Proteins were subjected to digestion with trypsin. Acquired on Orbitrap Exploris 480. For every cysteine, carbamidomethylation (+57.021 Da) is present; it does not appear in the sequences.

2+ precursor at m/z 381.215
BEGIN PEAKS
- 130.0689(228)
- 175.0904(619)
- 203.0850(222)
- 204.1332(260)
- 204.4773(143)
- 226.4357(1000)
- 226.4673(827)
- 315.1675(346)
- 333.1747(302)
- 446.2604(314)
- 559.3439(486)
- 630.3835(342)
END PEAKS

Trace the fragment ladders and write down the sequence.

With a charge of 2+, the precursor at m/z 381.215 amounts to 760.415 Da as a neutral molecule.

y-ion series, C-terminus onward, starting at 19.018 (water plus a proton):
y2 204.1332: +185.1154 = a gap that could be G + K
y3 333.1747: +129.0415 = E
y4 446.2604: +113.0857 = L/I
y5 559.3439: +113.0835 = L/I
y6 630.3835: +71.0396 = A
How far from the last y ion to MH+? 131.04 = M

These singly charged ions give only part of the sequence: MALLE<185.1154>. L = Leu or Ile.

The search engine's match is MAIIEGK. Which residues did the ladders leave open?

The gap of 185.1154 is GK, calculated 185.116.
The peptide's calculated mass is 760.415 Da.

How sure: almost certain
Fragment matches: 175.0904: a(2), 559.3439: y(5), 315.1675: y(3)-H2O, 630.3835: y(6), 446.2604: y(4), 333.1747: y(3), 204.1332: y(2), 203.0850: b(2)